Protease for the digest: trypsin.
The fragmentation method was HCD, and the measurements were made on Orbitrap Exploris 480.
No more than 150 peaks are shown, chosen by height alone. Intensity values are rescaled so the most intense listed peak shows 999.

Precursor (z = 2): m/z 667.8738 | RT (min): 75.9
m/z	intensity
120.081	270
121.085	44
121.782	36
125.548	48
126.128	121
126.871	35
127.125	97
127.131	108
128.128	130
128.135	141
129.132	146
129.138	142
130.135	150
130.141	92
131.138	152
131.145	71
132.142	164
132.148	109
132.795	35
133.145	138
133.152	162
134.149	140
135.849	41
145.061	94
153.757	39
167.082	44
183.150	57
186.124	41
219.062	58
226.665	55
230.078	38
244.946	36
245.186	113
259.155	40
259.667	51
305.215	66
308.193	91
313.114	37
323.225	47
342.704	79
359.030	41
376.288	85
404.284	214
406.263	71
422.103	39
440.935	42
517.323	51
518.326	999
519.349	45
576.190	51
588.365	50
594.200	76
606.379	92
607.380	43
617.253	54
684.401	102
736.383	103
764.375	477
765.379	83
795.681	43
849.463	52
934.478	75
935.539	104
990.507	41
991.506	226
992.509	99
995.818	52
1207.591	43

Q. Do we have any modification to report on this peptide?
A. Yes, the peptide carries a TMTpro tag on the N-terminus and methylthio (MMTS) blocking on C4.

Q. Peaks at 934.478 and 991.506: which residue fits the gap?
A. The match is glycine (G): gap 57.028, residue mass 57.021.

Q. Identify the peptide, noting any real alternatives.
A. [+304.2071]-VNPC[+45.9877]IGGVIL
Est. probability: 99%

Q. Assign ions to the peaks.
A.
* 245.19 = y2
* 404.28 = b1
* 518.33 = b2
* 764.38 = b4
* 934.48 = b6
* 991.51 = b7
* 376.29 = a1
* 736.38 = a4
* 305.22 = tag ion
* 126.13 = reporter
* 127.13 = reporter
* 127.13 = reporter
* 128.13 = reporter
* 128.14 = reporter
* 129.13 = reporter
* 129.14 = reporter
* 130.14 = reporter
* 130.14 = reporter
* 131.14 = reporter
* 131.15 = reporter
* 132.14 = reporter
* 132.15 = reporter
* 133.15 = reporter
* 133.15 = reporter
* 134.15 = reporter
* 765.38 = b4 13C
* 992.51 = b7 13C

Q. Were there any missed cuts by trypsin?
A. None.